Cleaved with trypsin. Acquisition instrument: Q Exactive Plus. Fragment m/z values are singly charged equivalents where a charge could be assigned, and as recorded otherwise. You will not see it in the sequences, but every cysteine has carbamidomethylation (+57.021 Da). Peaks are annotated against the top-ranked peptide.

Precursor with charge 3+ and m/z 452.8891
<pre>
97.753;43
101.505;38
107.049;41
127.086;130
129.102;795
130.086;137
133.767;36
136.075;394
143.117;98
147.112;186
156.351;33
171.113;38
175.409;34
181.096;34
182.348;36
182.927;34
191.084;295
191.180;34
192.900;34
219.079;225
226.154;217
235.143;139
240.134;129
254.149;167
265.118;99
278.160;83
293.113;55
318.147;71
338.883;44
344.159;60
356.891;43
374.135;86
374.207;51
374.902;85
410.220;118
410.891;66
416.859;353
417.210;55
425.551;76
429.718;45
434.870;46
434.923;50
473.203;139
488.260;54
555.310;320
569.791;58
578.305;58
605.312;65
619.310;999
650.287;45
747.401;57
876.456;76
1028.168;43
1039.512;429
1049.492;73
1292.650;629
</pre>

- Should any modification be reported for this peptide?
  Yes - oxidation on M1 and oxidation on M9.

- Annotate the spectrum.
  - 147.112: y1
- 619.310: y5
- 747.401: y6
- 374.207: y6^2+
- 876.456: y7
- 1039.512: y8
- 569.791: y9^2+
- 605.312: y10^2+
- 219.079: b2
- 318.147: b3
- 129.102: y1-H2O
- 130.086: y1-NH3
- 555.310: y5-CH4SO
- 429.718: y7-H2O^2+
- 254.149: b3-CH4SO
- 417.210: b4-CH4SO
- 191.084: a2
- 374.135: int. PEM(ox)
- 473.203: int. PEM(ox)V
- 136.075: Imm-Y

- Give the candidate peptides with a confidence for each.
  M(ox)AVYEKPEM(ox)VK
How sure: 99%

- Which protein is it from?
  Protein involved in polysaccharide export, contains SLBB domain of the beta-grasp fold (SAMN05444388_103343, A0A1M5L632), residues 584 to 594.

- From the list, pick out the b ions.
  b2 and b3.